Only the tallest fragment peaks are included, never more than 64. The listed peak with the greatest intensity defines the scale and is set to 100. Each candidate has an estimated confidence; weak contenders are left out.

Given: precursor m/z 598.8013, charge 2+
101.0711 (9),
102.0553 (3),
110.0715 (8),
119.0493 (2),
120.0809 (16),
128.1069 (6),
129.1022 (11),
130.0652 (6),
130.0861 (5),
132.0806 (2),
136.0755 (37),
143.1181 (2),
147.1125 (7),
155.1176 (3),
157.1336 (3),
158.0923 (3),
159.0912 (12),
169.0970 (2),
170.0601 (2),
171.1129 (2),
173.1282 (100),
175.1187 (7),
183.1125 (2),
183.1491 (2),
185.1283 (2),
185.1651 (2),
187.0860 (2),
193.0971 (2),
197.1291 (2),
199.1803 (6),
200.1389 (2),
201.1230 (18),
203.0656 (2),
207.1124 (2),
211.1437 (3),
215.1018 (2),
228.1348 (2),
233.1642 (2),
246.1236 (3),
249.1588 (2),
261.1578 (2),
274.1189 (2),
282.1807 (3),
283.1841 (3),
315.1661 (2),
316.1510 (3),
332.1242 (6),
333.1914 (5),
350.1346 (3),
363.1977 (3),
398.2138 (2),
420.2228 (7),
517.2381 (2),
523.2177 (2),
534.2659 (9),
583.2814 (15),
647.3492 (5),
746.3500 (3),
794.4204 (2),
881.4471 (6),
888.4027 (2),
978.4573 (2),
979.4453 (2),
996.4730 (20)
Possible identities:
#1 TVDSFINSWK 99%
Molecular formula: C55H81N13O17
Theoretical neutral mass: 1195.5873 Da
Precursor error: +0.6 ppm
Explained intensity: 63%
Cleavages seen: 8 of 9
Protein match: Dck1 protein (DASC09_011730, A0AAV5QGG1)
Location: 865-874
Assignments:
mz,ion
120.0809,immonium F
129.1022,y1-H2O
130.0861,y1-NH3
147.1125,y1
159.0912,immonium W
173.1282,a2
183.1125,b2-H2O
200.1389,int(IN-CO)
201.1230,b2
203.0656,int(DS)
215.1018,int(VD)
228.1348,int(IN)
233.1642,int(FI-CO)
246.1236,int(SW-CO)
261.1578,int(FI)
274.1189,int(SW)
315.1661,int(INS)
316.1510,b3
332.1242,int(DSF-H2O)
333.1914,y2
350.1346,int(DSF)
420.2228,y3
517.2381,y4-NH3
534.2659,y4
647.3492,y5
794.4204,y6
881.4471,y7
978.4573,y8-H2O
979.4453,y8-NH3
996.4730,y8

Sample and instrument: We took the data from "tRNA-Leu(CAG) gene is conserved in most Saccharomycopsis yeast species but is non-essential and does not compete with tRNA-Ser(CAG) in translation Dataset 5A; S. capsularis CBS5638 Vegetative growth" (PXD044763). Organism of origin: Saccharomycopsis capsularis. Recorded for this sample: strain: CBS5638; material: cells; time: 3 days (vegetative growth); medium: YPD agar. Proteolytic enzyme: trypsin. The mass spectrometer was Q Exactive. Note that fragments of known charge are reported as if singly charged.